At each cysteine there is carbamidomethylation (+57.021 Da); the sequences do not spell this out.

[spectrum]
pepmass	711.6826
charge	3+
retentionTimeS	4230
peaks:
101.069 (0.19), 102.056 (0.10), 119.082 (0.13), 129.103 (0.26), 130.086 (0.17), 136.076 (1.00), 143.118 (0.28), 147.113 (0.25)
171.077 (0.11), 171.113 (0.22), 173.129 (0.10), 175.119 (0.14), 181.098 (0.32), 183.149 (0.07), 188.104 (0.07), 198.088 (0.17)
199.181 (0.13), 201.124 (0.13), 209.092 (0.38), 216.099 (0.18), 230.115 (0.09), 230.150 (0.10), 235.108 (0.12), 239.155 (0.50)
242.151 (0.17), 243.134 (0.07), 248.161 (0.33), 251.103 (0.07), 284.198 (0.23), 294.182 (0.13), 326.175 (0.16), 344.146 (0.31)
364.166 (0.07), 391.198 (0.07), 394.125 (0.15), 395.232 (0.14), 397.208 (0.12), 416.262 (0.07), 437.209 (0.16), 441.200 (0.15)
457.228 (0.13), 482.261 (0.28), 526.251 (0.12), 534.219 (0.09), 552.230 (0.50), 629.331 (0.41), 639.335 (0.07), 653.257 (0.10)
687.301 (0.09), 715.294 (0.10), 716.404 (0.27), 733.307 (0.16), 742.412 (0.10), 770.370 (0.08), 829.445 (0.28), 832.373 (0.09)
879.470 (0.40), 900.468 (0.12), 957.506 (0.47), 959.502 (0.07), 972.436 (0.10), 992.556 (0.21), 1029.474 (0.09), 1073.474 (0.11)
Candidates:
1. GILIGLGTDGYTSDMLESYK | 90%
Calculated monoisotopic mass: 2132.0347 Da
Precursor error: -4.1 ppm
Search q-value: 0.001
Protein: Selenium metabolism protein SsnA (HMPREF9195_02063, A0AA87NQC9)
Peak assignments: 102.056 imm. E, 129.103 y1-H2O, 130.086 y1-NH3, 136.076 imm. Y, 143.118 a2, 147.113 y1, 171.113 b2, 284.198 b3, 397.208 y3, 526.251 y4, 639.335 y5, 770.370 y6, 972.436 y8, 1073.474 y9

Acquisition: Conditions of this sample: material: cell pellet. The sample was digested using trypsin. Analysis was carried out on Q Exactive.